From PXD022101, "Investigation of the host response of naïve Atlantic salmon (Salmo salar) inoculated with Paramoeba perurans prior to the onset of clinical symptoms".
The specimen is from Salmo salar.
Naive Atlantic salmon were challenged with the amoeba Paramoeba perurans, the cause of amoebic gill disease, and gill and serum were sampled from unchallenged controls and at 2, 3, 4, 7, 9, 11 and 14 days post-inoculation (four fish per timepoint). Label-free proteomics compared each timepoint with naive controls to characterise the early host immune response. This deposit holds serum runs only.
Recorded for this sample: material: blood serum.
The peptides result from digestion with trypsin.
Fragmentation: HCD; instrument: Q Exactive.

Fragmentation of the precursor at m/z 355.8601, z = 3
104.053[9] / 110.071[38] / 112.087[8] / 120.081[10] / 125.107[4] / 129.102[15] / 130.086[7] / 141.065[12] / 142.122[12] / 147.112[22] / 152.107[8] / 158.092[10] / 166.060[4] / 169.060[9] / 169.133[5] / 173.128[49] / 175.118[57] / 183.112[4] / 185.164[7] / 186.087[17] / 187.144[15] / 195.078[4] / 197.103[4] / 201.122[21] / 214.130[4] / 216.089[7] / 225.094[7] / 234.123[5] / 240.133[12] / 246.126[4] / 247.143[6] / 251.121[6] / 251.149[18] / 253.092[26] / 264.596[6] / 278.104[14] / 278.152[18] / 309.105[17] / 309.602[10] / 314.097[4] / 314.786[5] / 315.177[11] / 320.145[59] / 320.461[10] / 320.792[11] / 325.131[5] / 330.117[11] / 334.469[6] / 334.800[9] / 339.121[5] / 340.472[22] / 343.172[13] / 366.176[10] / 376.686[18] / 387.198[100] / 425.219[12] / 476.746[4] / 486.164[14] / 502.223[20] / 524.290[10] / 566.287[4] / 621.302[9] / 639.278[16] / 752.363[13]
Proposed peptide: LTVLHDPDR [secure]
Chemical formula: C46H76N14O15 | Monoisotopic mass: 1064.5615 Da | Mass error: -2.8 ppm | Explained intensity: 40% | Cleavages seen: 6 of 8 | Observed mass: 1064.558 Da | Stretches of unproven order: T2-V3, P7-D8
Labelled peaks: 175.118 y1, 387.198 y3, 502.223 y4, 639.278 y5, 320.145 y5++, 752.363 y6, 376.686 y6++, 476.746 y8++, 158.092 y1-NH3, 187.144 a2, 366.176 internal LHD, 110.071 imm. H, 112.087 imm. R-NH3